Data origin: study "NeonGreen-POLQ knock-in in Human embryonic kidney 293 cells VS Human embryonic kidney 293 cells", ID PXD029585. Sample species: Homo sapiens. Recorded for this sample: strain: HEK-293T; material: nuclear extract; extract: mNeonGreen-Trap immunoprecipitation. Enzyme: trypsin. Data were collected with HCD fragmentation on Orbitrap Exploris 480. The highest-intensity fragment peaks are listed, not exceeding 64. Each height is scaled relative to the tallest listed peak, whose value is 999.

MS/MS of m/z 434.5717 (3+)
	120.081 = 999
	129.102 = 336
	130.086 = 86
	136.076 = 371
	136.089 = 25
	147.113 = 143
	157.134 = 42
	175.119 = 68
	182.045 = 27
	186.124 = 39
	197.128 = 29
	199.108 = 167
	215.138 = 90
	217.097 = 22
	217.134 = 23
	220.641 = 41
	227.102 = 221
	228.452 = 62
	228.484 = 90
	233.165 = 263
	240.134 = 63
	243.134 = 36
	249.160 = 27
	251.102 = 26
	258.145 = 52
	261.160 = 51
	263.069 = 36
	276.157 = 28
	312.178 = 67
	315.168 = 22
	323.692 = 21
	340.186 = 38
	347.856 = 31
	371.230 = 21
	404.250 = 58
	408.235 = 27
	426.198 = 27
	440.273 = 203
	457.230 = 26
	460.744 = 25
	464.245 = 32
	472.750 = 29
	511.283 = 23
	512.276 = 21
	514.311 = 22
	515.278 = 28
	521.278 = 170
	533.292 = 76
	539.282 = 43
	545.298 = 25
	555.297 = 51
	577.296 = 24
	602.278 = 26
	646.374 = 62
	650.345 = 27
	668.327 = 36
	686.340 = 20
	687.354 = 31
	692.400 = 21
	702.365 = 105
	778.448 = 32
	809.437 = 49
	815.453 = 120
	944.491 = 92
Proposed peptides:
  LFPELFDHRK (very high)
PTMs: none
Molecular formula: C62H92N16O15
Monoisotopic mass: 1300.6928 Da
Mass error: +0.4 ppm
Intensity explained: 61%
Backbone bonds with an ion: 7 of 9
Protein's organism: Homo sapiens
Fragment ions: 120.081 [immonium F] | 129.102 [y1-H2O] | 130.086 [y1-NH3] | 147.113 [y1] | 199.108 [internal PE-CO] | 220.641 [y3++] | 227.102 [internal PE] | 233.165 [a2] | 261.160 [b2] | 340.186 [internal PEL] | 347.856 [y8+++] | 440.273 [y3] | 472.750 [y7++] | 512.276 [y8-H2O++] | 521.278 [y8++] | 555.297 [y4] | 602.278 [internal PELFD] | 702.365 [y5] | 815.453 [y6] | 944.491 [y7]
Further peaks fit a co-eluting peptide: LEGKELEEYLEKEK, 4+, precursor 434.98. Ions: 243.134 [b2] | 276.157 [y2] | 404.250 [y3] | 533.292 [y4] | 646.374 [y5] | 809.437 [y6]